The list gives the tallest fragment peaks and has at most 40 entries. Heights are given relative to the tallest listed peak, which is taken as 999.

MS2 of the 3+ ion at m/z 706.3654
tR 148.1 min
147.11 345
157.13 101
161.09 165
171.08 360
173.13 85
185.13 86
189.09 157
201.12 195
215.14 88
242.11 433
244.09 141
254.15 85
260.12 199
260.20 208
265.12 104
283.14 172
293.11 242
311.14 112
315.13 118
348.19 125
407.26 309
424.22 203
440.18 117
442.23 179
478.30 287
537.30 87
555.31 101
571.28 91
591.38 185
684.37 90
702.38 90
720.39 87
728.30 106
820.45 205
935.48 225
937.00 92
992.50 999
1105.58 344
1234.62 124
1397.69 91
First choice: STAISLFYELGDNDLAFIK (99%)
Modifications: none
Elemental formula: C98H149N21O31
Error: +0.7 ppm
Intensity explained: 85%
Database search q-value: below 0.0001
Precursor neutral mass: 2116.074 Da
Order taken from the database: S1-T2, I4-F7, N13-D14
Peaks accounted for: 147.11 -> y1, 157.13 -> internal AI-CO, 161.09 -> a2, 171.08 -> b2-H2O, 173.13 -> internal IS-CO, 185.13 -> internal AI, 189.09 -> b2, 201.12 -> internal IS, 242.11 -> b3-H2O, 260.12 -> b3, 260.20 -> y2, 265.12 -> internal YE-CO, 283.14 -> internal FY-CO, 293.11 -> internal YE, 311.14 -> internal FY, 348.19 -> internal SLF, 407.26 -> y3, 440.18 -> internal FYE, 442.23 -> b5-H2O, 478.30 -> y4, 555.31 -> b6-H2O, 591.38 -> y5, 702.38 -> b7-H2O, 720.39 -> b7, 820.45 -> y7, 935.48 -> y8, 992.50 -> y9, 1105.58 -> y10, 1234.62 -> y11, 1397.69 -> y12

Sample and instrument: The biological material was derived from Sparus aurata. Conditions of this sample: material: skin mucus; treatment: hypoxia. Protease: trypsin. Tandem mass spectra were obtained on Q Exactive.